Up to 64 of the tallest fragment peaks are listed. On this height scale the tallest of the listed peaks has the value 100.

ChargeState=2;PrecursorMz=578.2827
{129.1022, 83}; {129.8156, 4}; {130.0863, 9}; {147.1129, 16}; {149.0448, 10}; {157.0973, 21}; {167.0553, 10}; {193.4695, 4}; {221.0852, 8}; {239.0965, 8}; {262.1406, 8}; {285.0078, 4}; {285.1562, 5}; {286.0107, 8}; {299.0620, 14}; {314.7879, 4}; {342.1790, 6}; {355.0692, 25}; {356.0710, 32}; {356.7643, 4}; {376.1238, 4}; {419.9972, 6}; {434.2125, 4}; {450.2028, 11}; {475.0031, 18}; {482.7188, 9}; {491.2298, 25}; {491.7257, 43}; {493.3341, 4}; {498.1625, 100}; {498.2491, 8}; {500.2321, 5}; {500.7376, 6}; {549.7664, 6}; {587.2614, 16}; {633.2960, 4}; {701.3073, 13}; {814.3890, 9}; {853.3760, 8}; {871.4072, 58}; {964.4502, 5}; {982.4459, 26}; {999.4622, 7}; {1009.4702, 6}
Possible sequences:
- GVQGLNHGMDK | high
Mods: none
Calculated monoisotopic mass: 1154.5502 Da
Intensity explained: 55%
Bonds covered: 9 of 10
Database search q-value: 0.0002
Species: Homo sapiens
Annotation: 129.1022 is a2 | 130.0863 is y1-17 | 147.1129 is y1 | 157.0973 is b2 | 262.1406 is y2 | 285.1562 is b3 | 342.1790 is b4 | 450.2028 is y4 | 491.2298 is y9-18^2 | 491.7257 is y9-17^2 | 500.2321 is y9^2 | 500.7376 is y9^2 isotope | 549.7664 is y10^2 | 587.2614 is y5 | 701.3073 is y6 | 814.3890 is y7 | 871.4072 is y8 | 982.4459 is y9-17 | 999.4622 is y9 | 1009.4702 is b10

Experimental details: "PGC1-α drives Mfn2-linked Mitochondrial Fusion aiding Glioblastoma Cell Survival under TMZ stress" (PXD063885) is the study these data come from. Taxonomy: Homo sapiens. Proteolysis was carried out with trypsin. The mass spectrometer used was Orbitrap Exploris 240, with HCD as the fragmentation method.